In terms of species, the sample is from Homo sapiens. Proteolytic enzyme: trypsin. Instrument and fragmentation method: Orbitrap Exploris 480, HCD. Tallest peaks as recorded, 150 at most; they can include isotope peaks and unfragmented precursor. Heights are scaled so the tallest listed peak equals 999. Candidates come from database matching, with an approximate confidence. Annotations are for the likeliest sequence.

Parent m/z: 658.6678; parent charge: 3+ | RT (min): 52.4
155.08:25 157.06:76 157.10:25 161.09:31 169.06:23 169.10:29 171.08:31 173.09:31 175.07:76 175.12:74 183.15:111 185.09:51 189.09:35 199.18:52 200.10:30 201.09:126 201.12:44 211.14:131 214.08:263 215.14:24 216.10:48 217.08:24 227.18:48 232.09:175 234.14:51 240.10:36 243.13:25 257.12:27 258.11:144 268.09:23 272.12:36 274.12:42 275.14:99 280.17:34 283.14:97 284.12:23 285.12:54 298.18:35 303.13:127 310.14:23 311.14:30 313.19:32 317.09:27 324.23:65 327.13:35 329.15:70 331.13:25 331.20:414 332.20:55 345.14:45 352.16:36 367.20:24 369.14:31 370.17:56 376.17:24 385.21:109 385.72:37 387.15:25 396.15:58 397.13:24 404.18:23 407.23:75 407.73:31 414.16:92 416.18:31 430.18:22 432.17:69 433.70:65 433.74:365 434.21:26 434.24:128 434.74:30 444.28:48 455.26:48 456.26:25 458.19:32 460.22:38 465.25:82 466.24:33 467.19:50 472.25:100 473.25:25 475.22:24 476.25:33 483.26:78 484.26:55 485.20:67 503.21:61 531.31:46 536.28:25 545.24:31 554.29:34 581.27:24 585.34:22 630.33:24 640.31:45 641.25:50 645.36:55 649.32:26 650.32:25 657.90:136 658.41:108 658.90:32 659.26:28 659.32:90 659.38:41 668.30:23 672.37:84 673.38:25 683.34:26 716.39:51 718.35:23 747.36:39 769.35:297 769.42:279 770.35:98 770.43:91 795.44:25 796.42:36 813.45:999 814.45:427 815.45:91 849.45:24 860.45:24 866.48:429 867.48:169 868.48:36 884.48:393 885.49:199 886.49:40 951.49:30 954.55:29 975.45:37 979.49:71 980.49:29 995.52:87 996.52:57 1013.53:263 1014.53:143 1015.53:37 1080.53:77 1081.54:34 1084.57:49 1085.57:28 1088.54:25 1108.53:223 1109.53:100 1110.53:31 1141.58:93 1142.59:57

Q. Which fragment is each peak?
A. 161.09 a2, 171.08 b2-H2O, 175.12 y1, 189.09 b2, 280.17 internal PSL-H2O, 298.18 internal PSL, 310.14 internal PPD, 376.17 b7-H2O 2+, 385.21 y7 2+, 385.72 y7 2+ iso1, 433.70 b8 2+, 433.74 y8 2+, 434.21 b8 2+ iso1, 434.24 y8 2+ iso1, 434.74 y8 2+ iso2, 460.22 b4, 466.24 internal DRPP, 472.25 y4, 473.25 y4 iso1, 585.34 y5, 649.32 internal PPDPLE, 672.37 y6, 673.38 y6 iso1, 769.35 b7, 769.42 y7, 770.35 b7 iso1, 770.43 y7 iso1, 849.45 y8-NH3, 866.48 y8, 867.48 y8 iso1, 868.48 y8 iso2, 951.49 a9, 979.49 b9, 980.49 b9 iso1, 995.52 y9, 996.52 y9 iso1, 1080.53 a10, 1081.54 a10 iso1, 1108.53 b10, 1109.53 b10 iso1, 1110.53 b10 iso2

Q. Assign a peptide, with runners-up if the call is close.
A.
1. TSDRPPDPLEPPSLPAER 0.99

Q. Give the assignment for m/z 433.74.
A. It is y8 2+ at m/z 433.74: the last 8 residues (PPSLPAER), charge 2+.